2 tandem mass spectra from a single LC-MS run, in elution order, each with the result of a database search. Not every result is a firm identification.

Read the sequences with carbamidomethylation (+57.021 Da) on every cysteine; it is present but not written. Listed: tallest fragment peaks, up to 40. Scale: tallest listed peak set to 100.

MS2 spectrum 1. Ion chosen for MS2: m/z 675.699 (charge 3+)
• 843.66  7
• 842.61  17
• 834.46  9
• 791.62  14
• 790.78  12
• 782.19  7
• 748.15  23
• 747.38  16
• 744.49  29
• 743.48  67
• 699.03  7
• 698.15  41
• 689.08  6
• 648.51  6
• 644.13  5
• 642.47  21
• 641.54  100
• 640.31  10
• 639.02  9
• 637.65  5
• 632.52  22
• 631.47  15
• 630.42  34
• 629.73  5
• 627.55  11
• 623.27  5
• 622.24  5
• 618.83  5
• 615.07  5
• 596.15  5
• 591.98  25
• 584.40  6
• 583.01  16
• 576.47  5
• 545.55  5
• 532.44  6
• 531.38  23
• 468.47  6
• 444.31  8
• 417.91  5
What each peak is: none made
Putative peptide: none found
Neutral mass: 2024.075 Da

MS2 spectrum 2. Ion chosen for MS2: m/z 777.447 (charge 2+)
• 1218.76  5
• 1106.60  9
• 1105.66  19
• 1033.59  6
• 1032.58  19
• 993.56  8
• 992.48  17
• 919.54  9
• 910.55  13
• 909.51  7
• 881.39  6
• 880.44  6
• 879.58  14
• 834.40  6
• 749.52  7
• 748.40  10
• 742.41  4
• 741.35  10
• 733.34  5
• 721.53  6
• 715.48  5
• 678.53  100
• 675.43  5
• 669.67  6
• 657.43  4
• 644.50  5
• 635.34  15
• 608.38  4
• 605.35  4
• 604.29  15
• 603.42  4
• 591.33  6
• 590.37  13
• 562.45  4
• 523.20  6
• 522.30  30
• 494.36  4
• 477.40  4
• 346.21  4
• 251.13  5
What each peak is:
y4: 522.30
y4 13C: 523.20
b5: 562.45
y5: 635.34
b6-H2O: 657.43
b6: 675.43
y11++: 678.53
y6: 748.40
y7: 879.58
y7 13C: 880.44
b8: 919.54
y8: 992.48
y8 13C: 993.56
b9: 1032.58
b9 13C: 1033.59
y9: 1105.66
y9 13C: 1106.60
y10: 1218.76
Putative peptide: TPHLLLMLLPSYR
Probability correct: 99%
Mods: none; Monoisotopic mass: 1552.8800 Da; Share of listed intensity explained: 67%; Protein match: Transforming growth factor beta-2 proprotein (TGFB2, P61812); Protein's organism: Homo sapiens; Neutral mass: 1552.879 Da

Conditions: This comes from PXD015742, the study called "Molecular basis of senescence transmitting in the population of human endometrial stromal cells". The sample is from Homo sapiens. Sample details: strain: endometrial stromal cells from menstrual blood; material: conditioned medium (secretome); treatment: sublethal H2O2 oxidative stress (senescent); time: 7 days after oxidative stress; medium: serum-free DMEM/F12, 16 h conditioning. Digest: trypsin. The mass spectrometer used for acquisition was LTQ Orbitrap Velos. Fragment tolerance: 0.5 m/z.